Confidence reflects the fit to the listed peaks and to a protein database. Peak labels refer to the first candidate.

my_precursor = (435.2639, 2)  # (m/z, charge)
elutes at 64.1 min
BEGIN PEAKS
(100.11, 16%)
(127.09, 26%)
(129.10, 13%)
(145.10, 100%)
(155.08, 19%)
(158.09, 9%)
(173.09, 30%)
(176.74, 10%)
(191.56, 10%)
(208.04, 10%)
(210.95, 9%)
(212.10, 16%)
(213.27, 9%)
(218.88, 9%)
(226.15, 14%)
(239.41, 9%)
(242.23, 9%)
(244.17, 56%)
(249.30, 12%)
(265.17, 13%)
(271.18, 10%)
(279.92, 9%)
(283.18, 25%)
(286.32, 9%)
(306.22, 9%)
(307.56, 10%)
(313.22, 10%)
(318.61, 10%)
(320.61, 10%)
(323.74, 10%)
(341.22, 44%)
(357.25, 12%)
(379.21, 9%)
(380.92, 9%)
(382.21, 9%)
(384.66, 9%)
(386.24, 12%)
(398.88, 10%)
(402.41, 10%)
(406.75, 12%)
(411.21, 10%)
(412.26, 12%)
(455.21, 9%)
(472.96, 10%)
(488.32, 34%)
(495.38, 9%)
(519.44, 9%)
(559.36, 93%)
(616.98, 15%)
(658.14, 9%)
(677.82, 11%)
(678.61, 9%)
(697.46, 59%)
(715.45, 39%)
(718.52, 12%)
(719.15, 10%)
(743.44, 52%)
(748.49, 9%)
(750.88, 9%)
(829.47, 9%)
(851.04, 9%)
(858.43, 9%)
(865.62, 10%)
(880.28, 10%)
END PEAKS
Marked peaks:
- y4, 488.32
- y5, 559.36
- y7, 715.45
- y8^2, 406.75
- b2, 155.08
- b3, 212.10
- b5, 382.21
- y1-NH3, 158.09
- y2-NH3, 271.18
- a2, 127.09
- GVAL internal, 341.22
Best candidate: GPGVALSLR
Conf.: firm, 99%
PTMs: none; Precursor mass error: +0.2 ppm; Share of listed intensity explained: 28%; Bond coverage: 5 of 8; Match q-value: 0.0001; Species: Chlamydomonas reinhardtii

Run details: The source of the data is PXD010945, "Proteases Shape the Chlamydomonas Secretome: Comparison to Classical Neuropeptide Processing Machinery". Species of origin: Chlamydomonas reinhardtii. Recorded for this sample: material: soluble secretome of mating gametes; extract: SDS-PAGE gel slice, tryptic digest. Cleavage enzyme: trypsin. Acquisition instrument: Orbitrap Fusion.